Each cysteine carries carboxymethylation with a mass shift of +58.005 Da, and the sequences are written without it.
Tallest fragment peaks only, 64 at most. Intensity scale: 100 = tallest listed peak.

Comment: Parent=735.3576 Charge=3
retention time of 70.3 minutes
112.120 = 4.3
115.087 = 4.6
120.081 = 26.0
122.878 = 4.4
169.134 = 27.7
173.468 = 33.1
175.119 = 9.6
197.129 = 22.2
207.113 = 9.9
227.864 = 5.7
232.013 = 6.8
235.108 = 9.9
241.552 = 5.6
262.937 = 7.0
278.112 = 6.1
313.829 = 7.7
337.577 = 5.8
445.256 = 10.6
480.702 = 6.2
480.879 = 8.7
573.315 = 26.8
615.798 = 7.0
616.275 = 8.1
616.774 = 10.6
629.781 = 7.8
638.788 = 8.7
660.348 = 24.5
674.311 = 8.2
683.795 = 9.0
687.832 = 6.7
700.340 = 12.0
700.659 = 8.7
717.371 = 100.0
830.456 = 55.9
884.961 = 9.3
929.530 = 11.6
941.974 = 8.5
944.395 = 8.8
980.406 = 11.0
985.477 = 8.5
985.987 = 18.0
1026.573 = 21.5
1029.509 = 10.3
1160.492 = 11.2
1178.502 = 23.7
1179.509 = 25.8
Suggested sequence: FSSDEEREPTPVLGSGAAAAGR [high, 99%]
Modified residues: none; Elemental formula: C92H146N28O35; Precursor error: +0.2 ppm; Share of listed intensity explained: 71%; Bonds covered: 11 of 21; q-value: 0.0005; Source protein: Lamina-associated polypeptide 2, isoform alpha (TMPO, P42166); Position in protein: 65-86; Peptide ends: one end was not made by the enzyme
Annotation: 717.371 y9 | 830.456 y10 | 169.134 internal-PV-CO | 573.315 y7 | 120.081 immonium F | 1179.509 b10 isotope | 660.348 y8 | 1178.502 b10 | 197.129 internal-PV | 1026.573 y12 | 985.987 y20(2+) isotope | 700.340 y9-NH3 | 929.530 y11 | 1160.492 b10-H2O | 980.406 b8 | 445.256 y5 | 207.113 a2 | 235.108 b2 | 175.119 y1 | 985.477 y20(2+) | 941.974 y19(2+) | 629.781 b11-NH3(2+)

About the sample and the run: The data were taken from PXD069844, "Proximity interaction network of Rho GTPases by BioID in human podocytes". The sample under study is from Homo sapiens. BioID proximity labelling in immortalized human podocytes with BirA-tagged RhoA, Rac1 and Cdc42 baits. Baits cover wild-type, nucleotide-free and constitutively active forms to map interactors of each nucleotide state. The sample: material: immortalized podocytes, streptavidin pulldown; treatment: BioID bait Rac1; genotype: wild type. The digestion used trypsin. Instrument for these spectra: Orbitrap Fusion.